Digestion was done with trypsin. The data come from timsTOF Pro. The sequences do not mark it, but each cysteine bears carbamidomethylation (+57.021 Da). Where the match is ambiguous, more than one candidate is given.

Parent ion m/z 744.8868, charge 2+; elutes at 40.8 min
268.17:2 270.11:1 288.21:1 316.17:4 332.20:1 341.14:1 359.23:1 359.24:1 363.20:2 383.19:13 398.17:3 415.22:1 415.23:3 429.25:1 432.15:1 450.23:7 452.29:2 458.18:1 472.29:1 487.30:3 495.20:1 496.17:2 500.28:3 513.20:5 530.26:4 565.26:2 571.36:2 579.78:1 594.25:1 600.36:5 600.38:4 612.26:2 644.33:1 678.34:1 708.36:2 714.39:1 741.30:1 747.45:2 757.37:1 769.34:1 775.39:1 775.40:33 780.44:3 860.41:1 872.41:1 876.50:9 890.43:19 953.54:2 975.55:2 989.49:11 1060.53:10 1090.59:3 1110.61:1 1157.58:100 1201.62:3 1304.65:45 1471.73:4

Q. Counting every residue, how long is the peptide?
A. Number of residues: 14.

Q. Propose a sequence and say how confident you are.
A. AIFPAVDPLDSTSR
Posterior probability: 99%

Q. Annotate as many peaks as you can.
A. 268.17 [internal PAV], 316.17 [internal FPA], 332.20 [b3], 363.20 [y3], 383.19 [internal PAVD], 415.23 [internal FPAV], 429.25 [b4], 450.23 [y4], 472.29 [a5], 500.28 [b5], 565.26 [y5], 678.34 [y6], 714.39 [b7], 757.37 [y7-H2O], 775.40 [y7], 872.41 [y8-H2O], 890.43 [y8], 989.49 [y9], 1060.53 [y10], 1157.58 [y11], 1304.65 [y12]

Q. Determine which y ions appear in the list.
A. y3, y4, y5, y6, y7, y8, y9, y10, y11 and y12.

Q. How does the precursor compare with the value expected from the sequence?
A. Using the theoretical m/z of 744.8883, one obtains an error of -2.0 ppm.